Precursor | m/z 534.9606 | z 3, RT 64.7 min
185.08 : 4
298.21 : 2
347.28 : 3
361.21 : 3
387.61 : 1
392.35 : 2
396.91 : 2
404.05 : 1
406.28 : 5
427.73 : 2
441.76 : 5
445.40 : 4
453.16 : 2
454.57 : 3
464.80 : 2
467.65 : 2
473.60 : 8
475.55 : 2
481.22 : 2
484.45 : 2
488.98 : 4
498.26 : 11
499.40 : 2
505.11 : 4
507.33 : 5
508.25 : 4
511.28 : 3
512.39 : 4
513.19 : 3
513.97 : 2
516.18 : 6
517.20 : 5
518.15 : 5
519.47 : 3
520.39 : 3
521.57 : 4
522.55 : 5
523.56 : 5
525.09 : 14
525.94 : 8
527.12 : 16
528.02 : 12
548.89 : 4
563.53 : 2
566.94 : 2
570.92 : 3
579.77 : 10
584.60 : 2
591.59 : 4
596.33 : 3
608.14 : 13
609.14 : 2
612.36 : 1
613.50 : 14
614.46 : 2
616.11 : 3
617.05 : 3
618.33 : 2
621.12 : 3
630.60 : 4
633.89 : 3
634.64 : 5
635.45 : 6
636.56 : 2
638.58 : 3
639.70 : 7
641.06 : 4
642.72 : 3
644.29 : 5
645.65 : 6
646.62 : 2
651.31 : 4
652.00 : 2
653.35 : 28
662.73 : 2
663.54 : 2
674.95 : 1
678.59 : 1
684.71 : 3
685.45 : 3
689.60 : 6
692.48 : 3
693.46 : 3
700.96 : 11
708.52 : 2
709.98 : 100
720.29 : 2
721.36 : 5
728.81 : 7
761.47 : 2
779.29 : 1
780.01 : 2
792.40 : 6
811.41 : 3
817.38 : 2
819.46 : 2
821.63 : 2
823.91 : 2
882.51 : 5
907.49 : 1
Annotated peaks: 709.98: y(13)++; 653.35: y(12)++; 608.14: y(5); 498.26: b(10)++; 700.96: y(13)-H2O++; 579.77: y(11)++; 792.40: y(7); 507.33: y(4); 721.36: y(6); 882.51: b(9); 185.08: b(2); 445.40: b(4); 347.28: y(3); 811.41: b(8); 609.14: y(5) isotope
Interpretation: ALLFGHTAAITC(cam)LSK
Posterior probability: 99%
PTMs: carbamidomethylation on C12 | Elemental formula: C72H119N19O20S | Share of listed intensity explained: 41% | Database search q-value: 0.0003 | Protein: WD repeat-containing protein 7 (Wdr7, Q9ERH3) | Location: 58-72 | Protein's organism: Rattus norvegicus | Precursor neutral mass: 1601.860 Da

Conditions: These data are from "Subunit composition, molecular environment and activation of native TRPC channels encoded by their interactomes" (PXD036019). The study's record names Mus musculus and Rattus norvegicus. Recorded for this sample: material: brain plasma membrane-enriched fraction; extract: solubilised in ComplexioLyte CL-91. Peptides were generated by digestion with trypsin. MS2 resolution: low (0.5 m/z tolerance).